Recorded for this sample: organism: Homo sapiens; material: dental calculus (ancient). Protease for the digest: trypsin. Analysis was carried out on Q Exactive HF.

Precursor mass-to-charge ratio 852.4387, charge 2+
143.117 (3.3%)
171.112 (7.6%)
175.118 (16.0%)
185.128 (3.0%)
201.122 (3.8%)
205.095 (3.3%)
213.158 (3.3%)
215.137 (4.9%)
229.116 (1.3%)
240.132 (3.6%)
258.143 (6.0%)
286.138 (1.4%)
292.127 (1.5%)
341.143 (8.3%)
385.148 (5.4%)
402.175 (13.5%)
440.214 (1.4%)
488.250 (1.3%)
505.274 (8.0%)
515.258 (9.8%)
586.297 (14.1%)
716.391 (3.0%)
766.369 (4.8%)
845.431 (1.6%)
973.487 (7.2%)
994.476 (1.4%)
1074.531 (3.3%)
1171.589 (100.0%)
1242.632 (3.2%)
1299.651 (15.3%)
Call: GLSFGAPTGAEVELAER, 99%
Calculated mass: 1702.8526 Da
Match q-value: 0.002
Neutral mass: 1702.863 Da
Order taken from the database: G1-L2, G9-A10, V12-E16
Fragment ions:
143.117 (3.3%) "a2"
171.112 (7.6%) "b2"
175.118 (16.0%) "y1"
185.128 (3.0%) "internal-LA"
201.122 (3.8%) "internal-LS"
205.095 (3.3%) "internal-FG"
213.158 (3.3%) "?"
215.137 (4.9%) "?"
229.116 (1.3%) "internal-EV"
240.132 (3.6%) "b3-H2O"
258.143 (6.0%) "b3"
286.138 (1.4%) "?"
292.127 (1.5%) "internal-SFG"
341.143 (8.3%) "?"
385.148 (5.4%) "?"
402.175 (13.5%) "?"
440.214 (1.4%) "?"
488.250 (1.3%) "?"
505.274 (8.0%) "?"
515.258 (9.8%) "b6-H2O"
586.297 (14.1%) "y11 2+"
716.391 (3.0%) "y6"
766.369 (4.8%) "?"
845.431 (1.6%) "y7"
973.487 (7.2%) "y9"
994.476 (1.4%) "?"
1074.531 (3.3%) "y10"
1171.589 (100.0%) "y11"
1242.632 (3.2%) "y12"
1299.651 (15.3%) "y13"